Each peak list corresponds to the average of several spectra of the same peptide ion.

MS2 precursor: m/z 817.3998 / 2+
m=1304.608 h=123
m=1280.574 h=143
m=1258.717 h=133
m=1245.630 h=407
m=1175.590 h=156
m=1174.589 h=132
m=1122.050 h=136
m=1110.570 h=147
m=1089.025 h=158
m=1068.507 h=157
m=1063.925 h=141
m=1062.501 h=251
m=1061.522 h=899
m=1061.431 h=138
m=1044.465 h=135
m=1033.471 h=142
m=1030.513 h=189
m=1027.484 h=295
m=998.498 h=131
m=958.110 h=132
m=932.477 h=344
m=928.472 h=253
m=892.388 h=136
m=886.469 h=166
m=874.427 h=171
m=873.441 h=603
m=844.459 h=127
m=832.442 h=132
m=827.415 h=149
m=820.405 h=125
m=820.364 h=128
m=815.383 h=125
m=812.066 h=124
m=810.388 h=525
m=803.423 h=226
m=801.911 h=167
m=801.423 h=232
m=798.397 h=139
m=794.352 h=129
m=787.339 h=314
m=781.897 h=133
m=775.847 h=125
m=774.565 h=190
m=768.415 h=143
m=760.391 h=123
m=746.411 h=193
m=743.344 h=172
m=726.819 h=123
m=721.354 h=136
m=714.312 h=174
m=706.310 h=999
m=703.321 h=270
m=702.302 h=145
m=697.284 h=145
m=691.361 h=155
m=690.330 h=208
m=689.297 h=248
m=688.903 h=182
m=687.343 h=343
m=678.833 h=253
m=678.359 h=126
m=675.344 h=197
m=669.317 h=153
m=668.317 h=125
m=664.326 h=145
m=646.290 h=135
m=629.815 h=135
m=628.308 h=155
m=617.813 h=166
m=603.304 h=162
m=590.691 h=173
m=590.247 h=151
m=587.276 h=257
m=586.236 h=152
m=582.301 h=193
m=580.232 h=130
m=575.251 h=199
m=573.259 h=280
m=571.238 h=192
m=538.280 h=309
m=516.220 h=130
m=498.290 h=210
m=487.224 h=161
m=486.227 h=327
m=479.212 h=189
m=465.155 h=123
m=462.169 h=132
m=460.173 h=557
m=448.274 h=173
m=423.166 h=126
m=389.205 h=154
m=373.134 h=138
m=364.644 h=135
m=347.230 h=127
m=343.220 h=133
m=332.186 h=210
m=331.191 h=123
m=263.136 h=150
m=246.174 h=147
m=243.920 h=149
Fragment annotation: y3+ = 332.186 | y6+ = 706.310 | y8+ = 932.477 | y9+ = 1061.522 | y10+ = 1174.589 | y11+ = 1245.630 | y12++ = 687.343 | b4+ = 460.173 | b5+ = 573.259 | b6+ = 702.302 | b7+ = 815.383 | b8+ = 928.472 | y5-NH3+ = 575.251 | y6-NH3+ = 689.297 | y9-NH3+ = 1044.465 | y12-H2O++ = 678.359 | y12-NH3++ = 678.833 | y13-NH3++ = 743.344 | y10+ M+1 = 1175.590
Peptide: MEQALELLNEMANK
Est. probability: 99%
Lower-ranked matches: none
Elemental formula: C68H116N18O24S2
Monoisotopic mass: 1632.7851 Da

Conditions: Origin (species): Zea mays. The spectra were recorded with CID fragmentation.